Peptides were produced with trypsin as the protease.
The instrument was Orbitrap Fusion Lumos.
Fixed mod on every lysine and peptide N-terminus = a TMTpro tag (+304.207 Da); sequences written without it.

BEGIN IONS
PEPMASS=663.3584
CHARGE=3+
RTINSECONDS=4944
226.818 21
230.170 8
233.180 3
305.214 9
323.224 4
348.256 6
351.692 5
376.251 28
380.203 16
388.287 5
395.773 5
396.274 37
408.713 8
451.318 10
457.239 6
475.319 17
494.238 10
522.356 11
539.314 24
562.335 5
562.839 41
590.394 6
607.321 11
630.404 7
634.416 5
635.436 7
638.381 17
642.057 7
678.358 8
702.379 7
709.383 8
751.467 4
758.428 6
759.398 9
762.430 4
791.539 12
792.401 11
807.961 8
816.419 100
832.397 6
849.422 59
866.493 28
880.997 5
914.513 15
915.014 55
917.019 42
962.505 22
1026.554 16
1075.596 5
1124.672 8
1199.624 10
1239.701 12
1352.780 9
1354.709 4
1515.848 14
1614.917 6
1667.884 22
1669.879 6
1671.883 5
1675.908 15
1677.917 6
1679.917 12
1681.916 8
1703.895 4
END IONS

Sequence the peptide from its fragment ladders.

The precursor has m/z 663.3584 and charge 3+, which gives a neutral mass of 1987.053 Da.

y series, read from the C-terminus, starting from water plus a proton (19.018):
y ion 494.238: +475.220 = a stretch that the mass alone does not identify
y ion 607.321: +113.083 = L/I
y ion 678.358: +71.037 = A
y ion 792.401: +114.043 = N
y ion 849.422: +57.021 = G
y ion 962.505: +113.083 = L/I
y ion 1075.596: +113.091 = L/I
Interval from the last y ion to the full peptide (MH+): 912.46 = a stretch that the mass alone does not identify

In the b series, reading runs from the N-terminus and begins at a proton (1.007):
b1 376.251: +375.244 = A with the terminal +304.21
b2 539.314: +163.063 = Y
b3 702.379: +163.065 = Y
b4 759.398: +57.019 = G
b5 816.419: +57.021 = G
b7 1026.554: +210.135 = a gap that may be L/I + P (this step gives no order)

From b 816.419, y 1075.596 and the neutral mass: 97.05 = P

Sequence with mass gaps: AYYGGPLLGNAL{475.220}. Leu and Ile weigh the same, so both are written L.

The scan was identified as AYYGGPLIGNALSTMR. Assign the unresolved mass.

The gap of 475.220 is STMR, calculated 475.221.
The peptide's calculated mass is 1987.052 Da.

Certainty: near certain
What each peak is: b5 = 816.42 | y8 = 849.42 | b1 = 376.25 | b2 = 539.31 | y9 = 962.51 | b7 = 1026.55 | y5 = 607.32 | y7 = 792.40 | y4 = 494.24 | b4 = 759.40 | cleaved tag = 305.21 | y6 = 678.36 | b3 = 702.38 | y8-NH3 = 832.40 | a1 = 348.26 | y10 = 1075.60
Another precursor seems to contribute: AVYLDFADAIKR, 3+, precursor 664.06. Ions: b2 = 475.32 | b3 = 638.38 | b4 = 751.47 | y4 = 791.54 | b5 = 866.49 | y7 = 1124.67 | b8 = 1199.62 | y8 = 1239.70 | y9 = 1352.78 | y10 = 1515.85 | y11 = 1614.92